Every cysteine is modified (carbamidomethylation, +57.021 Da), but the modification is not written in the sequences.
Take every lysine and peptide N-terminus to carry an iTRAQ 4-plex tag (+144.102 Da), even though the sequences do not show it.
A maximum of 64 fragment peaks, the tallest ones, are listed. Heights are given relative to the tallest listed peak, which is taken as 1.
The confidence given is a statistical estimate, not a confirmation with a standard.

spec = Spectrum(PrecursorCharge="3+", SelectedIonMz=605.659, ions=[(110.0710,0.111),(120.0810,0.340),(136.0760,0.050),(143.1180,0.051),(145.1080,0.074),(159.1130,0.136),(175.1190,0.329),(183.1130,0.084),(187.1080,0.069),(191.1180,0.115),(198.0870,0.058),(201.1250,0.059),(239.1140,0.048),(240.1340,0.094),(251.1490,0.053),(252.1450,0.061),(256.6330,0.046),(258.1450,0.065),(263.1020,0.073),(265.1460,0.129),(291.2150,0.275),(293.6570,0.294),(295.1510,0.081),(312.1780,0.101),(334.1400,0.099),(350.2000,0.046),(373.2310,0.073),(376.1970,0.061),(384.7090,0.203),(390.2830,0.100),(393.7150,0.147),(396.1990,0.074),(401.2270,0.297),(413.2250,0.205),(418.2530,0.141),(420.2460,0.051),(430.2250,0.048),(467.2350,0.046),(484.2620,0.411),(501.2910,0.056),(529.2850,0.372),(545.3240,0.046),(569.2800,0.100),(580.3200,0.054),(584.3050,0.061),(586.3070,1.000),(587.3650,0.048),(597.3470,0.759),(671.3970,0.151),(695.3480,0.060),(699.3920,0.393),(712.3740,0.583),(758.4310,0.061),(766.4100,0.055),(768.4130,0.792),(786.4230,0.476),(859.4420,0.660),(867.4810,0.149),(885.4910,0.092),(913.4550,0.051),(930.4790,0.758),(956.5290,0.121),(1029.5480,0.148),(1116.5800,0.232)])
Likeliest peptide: AGQQGLSVAFDLATHR, 99%
PTMs: only the fixed ones; Chemical formula: C76[13C]3H127N24[15N]O24; Theoretical neutral mass: 1813.9557 Da; Bonds covered: 13 of 15; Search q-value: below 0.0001; Protein match: Methylmalonyl-CoA mutase, mitochondrial (Mmut, P16332); Measured neutral mass: 1813.955 Da
Fragment matches: {"586.3070": "b_5", "768.4130": "b_7-H2O", "597.3470": "y_5", "930.4790": "y_8", "859.4420": "y_7", "712.3740": "y_6", "786.4230": "b_7", "484.2620": "y_4", "699.3920": "b_6", "529.2850": "b_4", "120.0810": "F immonium", "175.1190": "y_1", "401.2270": "b_3", "1116.5800": "y_10", "413.2250": "y_3", "671.3970": "a_6", "867.4810": "b_8-H2O", "1029.5480": "y_9", "159.1130": "int SV-CO", "956.5290": "b_9", "110.0710": "H immonium", "312.1780": "y_2", "569.2800": "b_5-NH3", "334.1400": "int AFD", "240.1340": "int GLS-H2O", "885.4910": "b_8", "183.1130": "int LS-H2O", "295.1510": "y_2-NH3", "145.1080": "cleaved tag", "396.1990": "y_3-NH3", "373.2310": "a_3", "263.1020": "int FD", "187.1080": "int SV", "258.1450": "int GLS", "758.4310": "a_7", "695.3480": "y_6-NH3", "201.1250": "int LS", "501.2910": "a_4", "580.3200": "y_5-NH3", "913.4550": "y_8-NH3", "430.2250": "y_7^2+", "239.1140": "int TH", "467.2350": "y_4-NH3"}

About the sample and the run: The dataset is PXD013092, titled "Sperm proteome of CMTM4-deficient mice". The sample under study is from Mus musculus. Sample details: material: sperm; itraq mix: Cmtm4 knockout and wild type. Cleavage enzyme: trypsin. Spectrometer: Q Exactive.